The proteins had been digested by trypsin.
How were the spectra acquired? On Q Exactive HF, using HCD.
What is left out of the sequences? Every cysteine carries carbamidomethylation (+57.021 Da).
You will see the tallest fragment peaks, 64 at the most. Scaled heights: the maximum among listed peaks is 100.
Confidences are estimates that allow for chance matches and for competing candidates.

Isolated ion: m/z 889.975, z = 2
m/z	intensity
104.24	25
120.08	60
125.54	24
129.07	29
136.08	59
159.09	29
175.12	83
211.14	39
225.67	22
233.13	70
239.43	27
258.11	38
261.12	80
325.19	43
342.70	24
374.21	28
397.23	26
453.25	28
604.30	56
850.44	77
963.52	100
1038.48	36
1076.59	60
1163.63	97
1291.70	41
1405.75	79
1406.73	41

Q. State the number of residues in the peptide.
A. A total of 15 residues.

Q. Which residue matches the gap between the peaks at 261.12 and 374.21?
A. A difference of 113.09 is observed; it matches leucine or isoleucine (L/I), residue mass 113.08.

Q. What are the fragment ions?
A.
ion	m/z
y1	175.12
y5	604.30
y7	850.44
y8	963.52
y10	1163.63
y11	1291.70
y12	1405.75
b2	261.12
b3	374.21
b9	1076.59
a2	233.13
internal PI	211.14
internal PIN	325.19
imm(F)	120.08
imm(Y)	136.08

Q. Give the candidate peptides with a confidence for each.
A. YPINQSIIFVNTVDR
Confidence: firm
Competing matches: nothing close

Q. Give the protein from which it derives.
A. Uncharacterized protein (H312_02877, A0A059EXT2), residues 264 to 278.

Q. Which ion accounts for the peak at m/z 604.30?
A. The ion y5 accounts for m/z 604.30: the last 5 residues (NTVDR), charge 1+.